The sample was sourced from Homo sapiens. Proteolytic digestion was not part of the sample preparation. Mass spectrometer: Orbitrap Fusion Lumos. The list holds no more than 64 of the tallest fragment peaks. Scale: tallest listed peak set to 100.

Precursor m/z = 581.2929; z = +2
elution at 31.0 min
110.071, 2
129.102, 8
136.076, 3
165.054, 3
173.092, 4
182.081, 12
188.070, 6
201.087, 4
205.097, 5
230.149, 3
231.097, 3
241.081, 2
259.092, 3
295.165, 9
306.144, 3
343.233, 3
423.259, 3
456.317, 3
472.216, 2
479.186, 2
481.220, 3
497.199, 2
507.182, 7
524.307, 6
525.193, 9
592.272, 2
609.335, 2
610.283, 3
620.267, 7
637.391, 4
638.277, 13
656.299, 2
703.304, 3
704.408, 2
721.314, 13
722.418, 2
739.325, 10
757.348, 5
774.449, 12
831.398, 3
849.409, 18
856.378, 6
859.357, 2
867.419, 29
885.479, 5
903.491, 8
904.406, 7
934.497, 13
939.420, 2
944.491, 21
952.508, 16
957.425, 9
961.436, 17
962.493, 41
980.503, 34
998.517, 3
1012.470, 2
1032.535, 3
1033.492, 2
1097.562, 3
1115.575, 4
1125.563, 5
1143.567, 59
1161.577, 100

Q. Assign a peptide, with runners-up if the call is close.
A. EEEHITKIY, firm

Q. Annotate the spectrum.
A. imm H (110.071) | imm Y (136.076) | y1 (182.081) | internal TK (230.149) | a2 (231.097) | b2-H2O (241.081) | b2 (259.092) | y2 (295.165) | internal ITK (343.233) | y3 (423.259) | internal ITKI (456.317) | a4 (497.199) | b4-H2O (507.182) | y4 (524.307) | b4 (525.193) | a5 (610.283) | b5-H2O (620.267) | y5 (637.391) | b5 (638.277) | b6-H2O (721.314) | b6 (739.325) | y6 (774.449) | b7-H2O (849.409) | b7 (867.419) | y7-H2O (885.479) | y7 (903.491) | a8 (952.508) | b8-H2O (962.493) | b8 (980.503) | y8 (1032.535) | p (1161.577)

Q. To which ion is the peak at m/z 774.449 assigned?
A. m/z 774.449 is due to y6, that is, the last 6 residues (HITKIY), charge 1+.